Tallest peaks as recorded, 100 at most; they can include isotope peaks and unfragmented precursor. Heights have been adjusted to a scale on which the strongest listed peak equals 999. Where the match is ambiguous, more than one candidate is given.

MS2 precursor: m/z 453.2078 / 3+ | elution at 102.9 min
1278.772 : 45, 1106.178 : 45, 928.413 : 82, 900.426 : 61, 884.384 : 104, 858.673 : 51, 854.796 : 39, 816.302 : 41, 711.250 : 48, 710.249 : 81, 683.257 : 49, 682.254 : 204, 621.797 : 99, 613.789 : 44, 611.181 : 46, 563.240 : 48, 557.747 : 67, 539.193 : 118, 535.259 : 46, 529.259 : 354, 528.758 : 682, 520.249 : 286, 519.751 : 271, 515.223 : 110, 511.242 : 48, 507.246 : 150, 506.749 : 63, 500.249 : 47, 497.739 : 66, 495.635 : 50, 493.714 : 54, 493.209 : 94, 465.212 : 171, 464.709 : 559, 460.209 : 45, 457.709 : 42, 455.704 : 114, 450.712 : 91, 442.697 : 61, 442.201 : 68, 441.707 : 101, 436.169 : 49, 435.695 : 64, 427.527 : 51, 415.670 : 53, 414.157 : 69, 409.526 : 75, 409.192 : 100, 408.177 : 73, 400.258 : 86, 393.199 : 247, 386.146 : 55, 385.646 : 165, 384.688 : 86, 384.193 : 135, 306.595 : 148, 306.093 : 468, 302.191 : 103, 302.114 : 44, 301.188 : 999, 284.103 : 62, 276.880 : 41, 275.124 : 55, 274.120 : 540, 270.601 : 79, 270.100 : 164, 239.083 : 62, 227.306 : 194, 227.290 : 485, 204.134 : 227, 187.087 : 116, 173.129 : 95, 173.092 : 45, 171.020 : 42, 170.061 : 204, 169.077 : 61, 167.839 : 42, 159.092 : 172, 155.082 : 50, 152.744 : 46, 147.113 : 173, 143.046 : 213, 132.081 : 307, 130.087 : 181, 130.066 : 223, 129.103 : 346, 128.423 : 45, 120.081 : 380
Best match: DWGVDVFTVPGK with a calcium ion in place of two protons (+37.947 Da); the site is not settled (90%)
From protein: Bifunctional ligase/repressor BirA (birA, P06709)
Position in protein: 45-56
Organism: Escherichia coli
Observed mass: 1356.602 Da
Ions assigned: 147.113 is y1+ | 204.134 is y2+ | 301.188 is y3+ | 400.258 is y4+ | 900.426 is y8+ | 450.712 is y8++ | 500.249 is y9++ | 528.758 is y10++ | 621.797 is y11++ | 302.114 is b2+ | 611.181 is b5+ | 710.249 is b6+ | 129.103 is y1-H2O+ | 130.087 is y1-NH3+ | 441.707 is y8-H2O++ | 442.201 is y8-NH3++ | 519.751 is y10-H2O++ | 520.249 is y10-NH3++ | 284.103 is b2-H2O+ | 274.120 is a2+ | 682.254 is a6+ | 155.082 is PG internal | 120.081 is Imm-F | 159.092 is Imm-W | 275.124 is a2+ isotope | 302.191 is y3+ isotope | 529.259 is y10++ isotope | 683.257 is a6+ isotope | 711.250 is b6+ isotope

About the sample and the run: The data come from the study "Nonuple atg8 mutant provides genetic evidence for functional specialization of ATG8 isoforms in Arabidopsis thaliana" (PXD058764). Taxonomy: Arabidopsis thaliana. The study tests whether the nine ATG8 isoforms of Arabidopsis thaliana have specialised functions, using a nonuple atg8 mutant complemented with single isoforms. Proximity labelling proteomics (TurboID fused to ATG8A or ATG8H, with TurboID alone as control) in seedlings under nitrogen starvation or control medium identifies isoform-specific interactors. The protease here was trypsin. Instrument used: Orbitrap Exploris 480. Fragmentation used: HCD.